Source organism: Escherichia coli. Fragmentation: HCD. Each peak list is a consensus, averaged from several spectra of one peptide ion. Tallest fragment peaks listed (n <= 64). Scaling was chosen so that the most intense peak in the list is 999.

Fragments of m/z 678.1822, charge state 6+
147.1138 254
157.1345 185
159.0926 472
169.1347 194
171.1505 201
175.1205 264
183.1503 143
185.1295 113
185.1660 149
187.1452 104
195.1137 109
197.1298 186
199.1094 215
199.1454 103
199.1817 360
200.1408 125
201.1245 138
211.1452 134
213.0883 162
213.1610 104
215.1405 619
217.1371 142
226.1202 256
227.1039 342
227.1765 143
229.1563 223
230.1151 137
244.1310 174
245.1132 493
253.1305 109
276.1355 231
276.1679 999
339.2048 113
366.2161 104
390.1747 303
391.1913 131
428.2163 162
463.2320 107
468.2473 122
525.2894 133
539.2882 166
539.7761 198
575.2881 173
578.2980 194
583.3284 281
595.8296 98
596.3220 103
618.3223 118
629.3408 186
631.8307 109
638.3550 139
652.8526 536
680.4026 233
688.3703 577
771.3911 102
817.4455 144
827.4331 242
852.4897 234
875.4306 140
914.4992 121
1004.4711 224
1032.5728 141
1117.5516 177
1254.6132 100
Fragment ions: 175.1205 is y1 +R; 276.1679 is y2 +T; 391.1913 is y3 +D; 618.3223 is y5 +NI; 875.4306 is y7 +QE; 1004.4711 is y8 +E; 1117.5516 is y9 +I; 1254.6132 is y10 +H; 227.1765 is b2 +LL; 914.4992 is b7; 539.2882 is b8²⁺ +Y; 595.8296 is b9²⁺ +I; 652.8526 is b10²⁺ +N; 688.3703 is b11²⁺ +A; 244.1310 is y4-NH3²⁺; 199.1817 is a2; 159.0926 is immonium W; 596.3220 is b9²⁺ iso1
ID: LLWLNHHYINALPPEYVATHLQWHIEQENIDTR, probability 0.90
Modified residues: none
Molecular formula: C188H275N51O51
Monoisotopic mass: 4063.0493 Da
Stretches of unproven order: W3-H7, L12-W23, Q27-E28, N29-I30